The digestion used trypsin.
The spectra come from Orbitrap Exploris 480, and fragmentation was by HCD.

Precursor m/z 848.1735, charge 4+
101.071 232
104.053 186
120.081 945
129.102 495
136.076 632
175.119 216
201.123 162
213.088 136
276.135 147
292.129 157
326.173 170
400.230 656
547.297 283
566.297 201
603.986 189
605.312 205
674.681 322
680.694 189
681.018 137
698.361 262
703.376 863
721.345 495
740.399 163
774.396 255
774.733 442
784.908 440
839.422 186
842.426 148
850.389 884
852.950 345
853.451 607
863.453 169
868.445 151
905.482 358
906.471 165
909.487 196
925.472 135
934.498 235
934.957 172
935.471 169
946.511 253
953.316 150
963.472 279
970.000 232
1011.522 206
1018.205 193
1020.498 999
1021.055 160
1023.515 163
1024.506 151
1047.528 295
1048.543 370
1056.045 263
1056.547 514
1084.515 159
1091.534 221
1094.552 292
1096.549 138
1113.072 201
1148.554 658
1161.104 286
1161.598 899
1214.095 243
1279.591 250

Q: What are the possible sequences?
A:
1. KTLNPRDPESAPVYQLETAMGAGIEC(+71.04)FPGAR - probable

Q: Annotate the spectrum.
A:
ion	m/z
y1 +R	175.119
y4 +PGA	400.230
y5 +F	547.297
y6 +C(+71.04)	721.345
y7 +E	850.389
y8 +I	963.472
y9 +G	1020.498
y10 +A	1091.534
y11 +G	1148.554
y12 +M	1279.591
b11^2	605.312
b13^2 +PV	703.376
b14^2 +Y	784.908
b15^3 +Q	566.297
b16^2 +L	905.482
b16^3	603.986
b17^2 +E	970.000
b18^3 +T	680.694
b19^2 +A	1056.045
b23^2	1214.095
b18-18^2	1011.522
b19-17^2	1047.528
internal-DP	213.088
internal-YQ	292.129
immonium Q	101.071
immonium M	104.053
immonium F	120.081
immonium Y	136.076
b19^2 M+1	1056.547

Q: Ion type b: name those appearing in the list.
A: b11, b13, b14, b15, b16, b17, b18, b19 and b23.

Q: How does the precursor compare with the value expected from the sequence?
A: The theoretical value, m/z 848.1709, yields a relative error of +3.1 ppm.

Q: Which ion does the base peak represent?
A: m/z 1020.498 corresponds to y9, i.e. the last 9 residues (GIECFPGAR), charge 1+.